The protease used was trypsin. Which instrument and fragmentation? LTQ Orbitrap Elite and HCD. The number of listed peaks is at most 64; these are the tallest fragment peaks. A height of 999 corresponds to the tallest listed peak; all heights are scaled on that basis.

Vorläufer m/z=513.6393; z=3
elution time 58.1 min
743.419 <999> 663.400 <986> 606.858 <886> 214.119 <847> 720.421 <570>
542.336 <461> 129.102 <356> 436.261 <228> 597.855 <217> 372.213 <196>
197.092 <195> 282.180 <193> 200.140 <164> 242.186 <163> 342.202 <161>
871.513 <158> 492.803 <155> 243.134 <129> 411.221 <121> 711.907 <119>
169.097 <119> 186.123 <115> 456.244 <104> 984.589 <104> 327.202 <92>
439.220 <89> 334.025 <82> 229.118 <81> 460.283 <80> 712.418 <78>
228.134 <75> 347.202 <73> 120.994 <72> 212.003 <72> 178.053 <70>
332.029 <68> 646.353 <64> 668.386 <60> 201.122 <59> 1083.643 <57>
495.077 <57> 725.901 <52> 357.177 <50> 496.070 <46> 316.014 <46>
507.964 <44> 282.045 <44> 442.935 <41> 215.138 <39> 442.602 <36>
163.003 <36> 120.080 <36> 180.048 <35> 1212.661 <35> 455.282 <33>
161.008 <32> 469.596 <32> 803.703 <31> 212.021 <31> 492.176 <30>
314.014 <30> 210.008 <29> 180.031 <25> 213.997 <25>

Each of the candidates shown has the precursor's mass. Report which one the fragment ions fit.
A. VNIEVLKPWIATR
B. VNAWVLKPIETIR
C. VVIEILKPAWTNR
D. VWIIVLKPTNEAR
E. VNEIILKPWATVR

It is A, VNIEVLKPWIATR. The counts of b and y ions that match are 15 for A, 3 for B, 1 for C, 1 for D and 5 for E.

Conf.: 99%
Assigned peaks:
- 186.123: a2
- 197.092: b2-NH3
- 200.140: NI-CO internal
- 201.122: EV-CO internal
- 214.119: b2
- 215.138: IE-CO internal
- 228.134: NI internal
- 229.118: EV internal
- 242.186: LK internal
- 243.134: IE internal
- 327.202: b3
- 342.202: IEV internal
- 347.202: y3
- 357.177: NIE internal
- 372.213: y6++
- 436.261: y7++
- 439.220: b4-NH3
- 442.602: y11+++
- 442.935: y11+++ isotope
- 456.244: b4
- 460.283: y4
- 492.803: y8++
- 507.964: prec-NH3+++
- 542.336: y9++
- 597.855: y10-H2O++
- 606.858: y10++
- 663.400: y11++
- 711.907: y12-NH3++
- 720.421: y12++
- 743.419: y6
- 871.513: y7
- 984.589: y8